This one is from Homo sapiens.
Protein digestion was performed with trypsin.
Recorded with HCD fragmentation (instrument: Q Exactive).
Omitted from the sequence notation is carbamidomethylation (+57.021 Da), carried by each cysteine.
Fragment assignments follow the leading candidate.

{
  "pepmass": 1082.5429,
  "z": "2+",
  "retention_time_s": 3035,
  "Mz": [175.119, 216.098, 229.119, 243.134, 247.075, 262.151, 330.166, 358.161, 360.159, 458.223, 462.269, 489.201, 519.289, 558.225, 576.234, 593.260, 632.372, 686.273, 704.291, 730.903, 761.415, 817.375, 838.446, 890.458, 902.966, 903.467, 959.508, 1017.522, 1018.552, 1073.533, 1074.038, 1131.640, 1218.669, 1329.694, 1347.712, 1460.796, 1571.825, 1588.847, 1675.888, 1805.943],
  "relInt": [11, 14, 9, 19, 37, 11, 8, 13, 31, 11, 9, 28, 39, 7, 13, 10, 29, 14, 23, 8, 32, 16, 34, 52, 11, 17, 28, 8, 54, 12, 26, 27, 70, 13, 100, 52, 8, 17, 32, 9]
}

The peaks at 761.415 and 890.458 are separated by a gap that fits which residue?
The distance between the peaks is 129.043, which fits the residue mass of glutamate (E), 129.043.

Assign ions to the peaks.
* 175.119 = y1 +R
* 262.151 = y2 +S
* 462.269 = y4 +SL
* 519.289 = y5 +G
* 632.372 = y6 +L
* 761.415 = y7 +E
* 890.458 = y8 +E
* 1018.552 = y9 +K
* 1131.640 = y10 +L
* 1218.669 = y11 +S
* 1347.712 = y12 +E
* 1460.796 = y13 +I
* 730.903 = y13 2+
* 1588.847 = y14 +Q
* 1675.888 = y15 +S
* 838.446 = y15 2+
* 902.966 = y16 2+ +E
* 959.508 = y17 2+ +L
* 247.075 = b2 +MD
* 360.159 = b3 +L
* 489.201 = b4 +E
* 576.234 = b5 +S
* 704.291 = b6 +Q
* 817.375 = b7 +I
* 1329.694 = y12-H2O
* 1571.825 = y14-NH3
* 558.225 = b5-H2O
* 1073.533 = p-H2O 2+
* 1074.038 = p-NH3 2+
* 216.098 = SQ internal
* 229.119 = DL internal
* 243.134 = LE internal
* 330.166 = LES internal
* 358.161 = DLE internal
* 458.223 = LESQ internal
* 903.467 = y16 2+ isotope

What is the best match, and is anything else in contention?
  MDLESQIESLKEELGSLSR	confident